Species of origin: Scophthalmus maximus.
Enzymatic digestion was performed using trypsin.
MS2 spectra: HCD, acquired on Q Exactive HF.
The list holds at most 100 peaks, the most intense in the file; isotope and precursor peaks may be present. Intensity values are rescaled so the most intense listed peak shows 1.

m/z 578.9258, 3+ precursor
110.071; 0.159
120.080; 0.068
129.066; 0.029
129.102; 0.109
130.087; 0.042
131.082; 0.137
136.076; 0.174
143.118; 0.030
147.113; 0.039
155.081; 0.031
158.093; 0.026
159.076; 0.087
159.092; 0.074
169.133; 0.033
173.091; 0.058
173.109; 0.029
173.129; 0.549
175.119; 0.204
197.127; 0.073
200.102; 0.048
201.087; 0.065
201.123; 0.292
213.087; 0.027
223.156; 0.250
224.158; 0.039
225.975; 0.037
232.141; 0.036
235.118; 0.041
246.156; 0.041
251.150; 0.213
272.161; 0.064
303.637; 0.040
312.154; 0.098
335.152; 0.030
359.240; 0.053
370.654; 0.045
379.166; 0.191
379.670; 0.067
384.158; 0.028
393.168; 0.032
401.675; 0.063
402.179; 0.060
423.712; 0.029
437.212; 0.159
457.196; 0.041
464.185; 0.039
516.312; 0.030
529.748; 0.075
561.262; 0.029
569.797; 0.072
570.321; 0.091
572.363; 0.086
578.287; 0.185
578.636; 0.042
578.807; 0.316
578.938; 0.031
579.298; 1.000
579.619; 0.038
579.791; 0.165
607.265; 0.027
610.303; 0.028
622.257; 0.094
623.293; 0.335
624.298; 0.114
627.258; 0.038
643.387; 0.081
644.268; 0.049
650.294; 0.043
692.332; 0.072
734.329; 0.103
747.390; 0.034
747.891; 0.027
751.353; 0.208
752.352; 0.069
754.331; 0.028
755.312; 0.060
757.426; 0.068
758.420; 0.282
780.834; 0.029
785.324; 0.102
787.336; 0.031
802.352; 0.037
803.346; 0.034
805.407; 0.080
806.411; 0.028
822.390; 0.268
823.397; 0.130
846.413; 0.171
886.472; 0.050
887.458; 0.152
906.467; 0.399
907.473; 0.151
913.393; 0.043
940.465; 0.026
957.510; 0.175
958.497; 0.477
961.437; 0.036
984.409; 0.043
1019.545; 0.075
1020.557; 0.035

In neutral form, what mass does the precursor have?
Neutral mass: 1733.756 Da; formula: (m/z − 1.00728) × 3.

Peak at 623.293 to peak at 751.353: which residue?
The step is 128.060; glutamine (Q) has residue mass 128.059 and matches it.

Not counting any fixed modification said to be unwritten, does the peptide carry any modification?
Nope.

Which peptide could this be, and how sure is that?
SAPHDNYQAQWFDR
Estimated confidence: 99%

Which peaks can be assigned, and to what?
110.071	imm H
120.080	imm F
131.082	a2
136.076	imm Y
158.093	y1-NH3
159.076	b2
159.092	imm W
175.119	y1
303.637	y4-NH3^2
312.154	y4^2
384.158	b7-H2O^2
393.168	b7^2
437.212	y3
457.196	b8^2
622.257	b6
623.293	y4
624.298	y4 M+1
734.329	y5-NH3
751.353	y5
752.352	y5 M+1
755.312	int PHDNYQ
780.834	b13^2
785.324	b7
822.390	y6
823.397	y6 M+1
913.393	b8
984.409	b9